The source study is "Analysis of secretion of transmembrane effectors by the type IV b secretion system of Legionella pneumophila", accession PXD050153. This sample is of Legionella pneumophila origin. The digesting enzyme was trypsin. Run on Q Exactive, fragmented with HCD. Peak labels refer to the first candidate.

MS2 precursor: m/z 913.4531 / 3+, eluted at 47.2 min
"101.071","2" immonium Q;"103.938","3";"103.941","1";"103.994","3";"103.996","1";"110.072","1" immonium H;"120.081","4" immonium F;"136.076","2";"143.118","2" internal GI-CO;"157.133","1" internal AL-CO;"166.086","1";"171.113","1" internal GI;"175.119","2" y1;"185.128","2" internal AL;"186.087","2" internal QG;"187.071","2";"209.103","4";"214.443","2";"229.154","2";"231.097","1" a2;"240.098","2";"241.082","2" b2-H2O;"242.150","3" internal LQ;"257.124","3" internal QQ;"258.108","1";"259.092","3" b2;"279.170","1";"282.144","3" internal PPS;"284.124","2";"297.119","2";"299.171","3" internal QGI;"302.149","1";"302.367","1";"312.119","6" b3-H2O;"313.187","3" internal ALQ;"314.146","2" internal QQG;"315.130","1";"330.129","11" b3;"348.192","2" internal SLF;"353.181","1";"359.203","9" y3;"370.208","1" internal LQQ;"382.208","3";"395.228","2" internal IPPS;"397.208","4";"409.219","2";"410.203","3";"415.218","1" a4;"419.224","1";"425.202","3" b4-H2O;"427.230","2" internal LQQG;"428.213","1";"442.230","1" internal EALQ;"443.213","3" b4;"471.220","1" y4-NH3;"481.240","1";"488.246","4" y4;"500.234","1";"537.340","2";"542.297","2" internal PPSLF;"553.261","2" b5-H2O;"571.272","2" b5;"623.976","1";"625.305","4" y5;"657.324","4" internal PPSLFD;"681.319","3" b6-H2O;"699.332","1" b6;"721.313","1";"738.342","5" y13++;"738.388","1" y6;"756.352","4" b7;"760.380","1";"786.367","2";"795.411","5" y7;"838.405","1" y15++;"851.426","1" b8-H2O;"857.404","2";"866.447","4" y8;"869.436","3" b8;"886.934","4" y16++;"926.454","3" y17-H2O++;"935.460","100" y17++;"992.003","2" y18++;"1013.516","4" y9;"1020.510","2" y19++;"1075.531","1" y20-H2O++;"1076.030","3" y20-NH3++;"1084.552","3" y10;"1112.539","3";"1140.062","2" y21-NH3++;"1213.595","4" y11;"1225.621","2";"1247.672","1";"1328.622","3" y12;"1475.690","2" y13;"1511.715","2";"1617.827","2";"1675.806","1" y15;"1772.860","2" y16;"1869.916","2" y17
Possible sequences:
1. EEALQQGIPPSLFDEAFAGIHEPSR (99%)
Modified residues: none; Calculated mass: 2737.3348 Da; Mass error: +1.0 ppm; Intensity explained: 80%; Bonds covered: 21 of 24; Residues whose order the peaks leave open: S11-L12, P23-S24